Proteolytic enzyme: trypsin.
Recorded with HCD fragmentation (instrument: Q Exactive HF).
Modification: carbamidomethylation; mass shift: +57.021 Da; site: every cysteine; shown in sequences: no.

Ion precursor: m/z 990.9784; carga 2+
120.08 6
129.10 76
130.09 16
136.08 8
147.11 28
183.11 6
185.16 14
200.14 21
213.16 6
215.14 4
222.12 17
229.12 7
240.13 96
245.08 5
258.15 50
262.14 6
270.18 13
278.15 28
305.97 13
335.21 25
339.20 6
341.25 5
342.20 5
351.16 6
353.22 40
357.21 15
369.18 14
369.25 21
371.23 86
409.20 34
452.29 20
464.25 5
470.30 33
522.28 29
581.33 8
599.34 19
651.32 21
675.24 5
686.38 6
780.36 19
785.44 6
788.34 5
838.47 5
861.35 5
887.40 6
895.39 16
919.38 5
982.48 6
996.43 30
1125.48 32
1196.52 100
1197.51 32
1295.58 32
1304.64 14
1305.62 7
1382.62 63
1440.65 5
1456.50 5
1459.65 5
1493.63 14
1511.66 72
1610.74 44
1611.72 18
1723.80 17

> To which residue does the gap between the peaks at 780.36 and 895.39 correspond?
The spacing comes out at 115.03. That corresponds to aspartate (D), residue mass 115.03.

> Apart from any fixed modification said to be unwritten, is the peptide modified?
Negative.

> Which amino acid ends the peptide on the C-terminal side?
Lysine, written K.

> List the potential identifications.
EKLVESVAETDEELMMK (prob. 0.99)

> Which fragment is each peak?
y1-H2O 129.10
y1-NH3 130.09
y1 147.11
internal-LV-CO 185.16
internal-LV 213.16
internal-VE 229.12
b2-H2O 240.13
internal-DE 245.08
b2 258.15
y2 278.15
internal-KLV 341.25
internal-LVE 342.20
b3-H2O 353.22
b3 371.23
y3 409.20
b4-H2O 452.29
b4 470.30
y4 522.28
b5-H2O 581.33
b5 599.34
y5 651.32
b6 686.38
y6 780.36
b7 785.44
b8-H2O 838.47
y7 895.39
precursor-NH3 2+ 982.48
y8 996.43
y9 1125.48
y10 1196.52
y11 1295.58
y12 1382.62
y13-H2O 1493.63
y13 1511.66
y14 1610.74
y15 1723.80

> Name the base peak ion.
The m/z 1196.52 peak is y10, meaning the last 10 residues (AETDEELMMK), charge 1+.

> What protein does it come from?
Elongation factor G (fusA, Q18CF4), residues 212 to 228.

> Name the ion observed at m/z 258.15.
m/z 258.15 corresponds to b2, i.e. the first 2 residues (EK), charge 1+.